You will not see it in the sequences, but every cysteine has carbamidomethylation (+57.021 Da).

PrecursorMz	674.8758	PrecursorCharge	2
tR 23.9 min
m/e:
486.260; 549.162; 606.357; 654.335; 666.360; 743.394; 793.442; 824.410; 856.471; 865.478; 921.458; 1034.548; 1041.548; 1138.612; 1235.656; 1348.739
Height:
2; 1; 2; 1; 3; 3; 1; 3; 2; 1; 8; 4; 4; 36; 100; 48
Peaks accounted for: 486.260 is y5, 606.357 is b6, 666.360 is parent-NH3^2, 743.394 is y7, 856.471 is y8, 1034.548 is b10, 1041.548 is y10, 1138.612 is y11, 1235.656 is y12, 1348.739 is parent
First choice: IPPGQLWAGNPAK (secure, 99%)
Monoisotopic mass: 1347.7299 Da
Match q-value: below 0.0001
Measured neutral mass: 1347.737 Da
Residues whose order the peaks leave open: G4-Q5, W7-A8, G9-N10, P11-K13

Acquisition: In terms of species, the sample is from Phytophthora nicotianae. Sample details: material: zoospore flagella membrane fraction; time: zoospore stage; medium: V8 liquid medium, then 2% water agar for 7 days, zoospores released in water; extract: membrane-enriched (Mem-PER), SDS-PAGE gel band in-gel tryptic digest. Protease used: trypsin. Instrument = timsTOF Pro.